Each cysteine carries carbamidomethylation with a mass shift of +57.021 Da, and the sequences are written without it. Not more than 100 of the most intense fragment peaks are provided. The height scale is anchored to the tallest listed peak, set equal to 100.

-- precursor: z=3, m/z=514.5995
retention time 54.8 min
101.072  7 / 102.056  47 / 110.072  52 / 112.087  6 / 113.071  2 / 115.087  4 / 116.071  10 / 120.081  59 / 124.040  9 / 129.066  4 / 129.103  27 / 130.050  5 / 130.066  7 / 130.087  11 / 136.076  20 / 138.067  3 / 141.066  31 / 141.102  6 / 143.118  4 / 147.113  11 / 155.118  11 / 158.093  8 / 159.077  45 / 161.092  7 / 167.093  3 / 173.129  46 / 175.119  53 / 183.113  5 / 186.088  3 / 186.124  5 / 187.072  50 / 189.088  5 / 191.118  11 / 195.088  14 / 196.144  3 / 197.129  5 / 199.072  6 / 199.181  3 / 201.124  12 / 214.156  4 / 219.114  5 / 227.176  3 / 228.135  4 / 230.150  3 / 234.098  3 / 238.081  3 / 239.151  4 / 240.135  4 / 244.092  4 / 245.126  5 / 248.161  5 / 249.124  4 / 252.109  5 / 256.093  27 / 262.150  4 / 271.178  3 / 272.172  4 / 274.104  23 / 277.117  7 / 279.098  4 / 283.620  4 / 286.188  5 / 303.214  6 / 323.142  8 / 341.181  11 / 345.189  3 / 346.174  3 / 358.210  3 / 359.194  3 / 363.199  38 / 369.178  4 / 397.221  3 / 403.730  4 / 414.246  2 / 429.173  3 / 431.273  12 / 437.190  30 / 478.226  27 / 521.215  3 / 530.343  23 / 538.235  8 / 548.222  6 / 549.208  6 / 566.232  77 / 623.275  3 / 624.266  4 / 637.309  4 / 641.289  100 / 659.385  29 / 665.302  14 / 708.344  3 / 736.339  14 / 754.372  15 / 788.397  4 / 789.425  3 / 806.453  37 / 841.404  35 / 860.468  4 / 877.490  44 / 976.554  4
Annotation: 175.119 is y1, 303.214 is y2, 431.273 is y3, 530.343 is y4, 659.385 is y5, 806.453 is y6, 403.730 is y6(2+), 877.490 is y7, 976.554 is y8, 195.088 is b2, 252.109 is b3, 437.190 is b5, 566.232 is b6, 283.620 is b6(2+), 665.302 is b7, 736.339 is b8, 158.093 is y1-NH3, 286.188 is y2-NH3, 414.246 is y3-NH3, 789.425 is y6-NH3, 860.468 is y7-NH3, 234.098 is b3-H2O, 548.222 is b6-H2O, 549.208 is b6-NH3, 167.093 is a2, 538.235 is a6, 637.309 is a7, 708.344 is a8, 186.088 is int GGA, 101.072 is Q immonium, 102.056 is E immonium, 110.072 is H immonium, 112.087 is R-NH3 immonium, 120.081 is F immonium
ID: HGGANEVAFEVQKR
Certainty: secure, 99%
Modifications: none | Chemical formula: C66H104N22O21 | Calculated mass: 1540.7746 Da | Share of listed intensity explained: 44% | Bond coverage: 11 of 13 | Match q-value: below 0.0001 | Protein match: Citrate synthase (prpC, A0ABR4RIM4) | Protein's organism: Bordetella bronchiseptica | Observed mass: 1540.777 Da
Probable co-eluting peptide: GESIYDTSR [z=2] - 187.072 is b2, 262.150 is y2, 274.104 is b3, 363.199 is y3, 478.226 is y4, 641.289 is y5, 754.372 is y6, 841.404 is y7

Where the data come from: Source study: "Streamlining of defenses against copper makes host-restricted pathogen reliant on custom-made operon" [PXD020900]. The origin of the sample is Bordetella bronchiseptica. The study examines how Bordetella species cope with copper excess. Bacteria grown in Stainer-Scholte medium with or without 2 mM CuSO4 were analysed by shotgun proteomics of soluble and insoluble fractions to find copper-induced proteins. Experimental condition: material: cells; medium: Stainer-Scholte medium. The proteins had been digested by trypsin. Measured on Q Exactive.